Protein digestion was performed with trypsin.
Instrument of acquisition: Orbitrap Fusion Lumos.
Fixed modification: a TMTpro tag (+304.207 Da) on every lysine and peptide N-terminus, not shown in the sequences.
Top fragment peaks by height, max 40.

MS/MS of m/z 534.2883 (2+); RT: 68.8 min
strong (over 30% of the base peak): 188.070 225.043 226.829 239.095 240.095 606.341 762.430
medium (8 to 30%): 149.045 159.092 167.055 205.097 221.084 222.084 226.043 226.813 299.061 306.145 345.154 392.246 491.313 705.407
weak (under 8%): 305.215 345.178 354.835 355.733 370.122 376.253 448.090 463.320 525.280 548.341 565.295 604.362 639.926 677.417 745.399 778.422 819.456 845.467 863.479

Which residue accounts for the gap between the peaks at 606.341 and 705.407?
They sit 99.066 apart, and that matches valine (V) (residue mass 99.068).

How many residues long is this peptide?
Residue count: 7.

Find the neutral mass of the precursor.
The m/z less the proton mass (1.00728), all multiplied by 2, is 1066.562 Da.

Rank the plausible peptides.
SVDVGTW [99%]

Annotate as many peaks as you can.
y1: 205.097
y2: 306.145
b1: 392.246
b2: 491.313
b3: 606.341
b4: 705.407
b5: 762.430
b6: 863.479
y3-H2O: 345.154
b6-H2O: 845.467
a2: 463.320
a4: 677.417
precursor-H2O 2+: 525.280
imm W: 159.092
tag ion: 305.215

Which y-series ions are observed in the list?
y1 and y2.

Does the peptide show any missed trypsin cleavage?
No missed cleavages.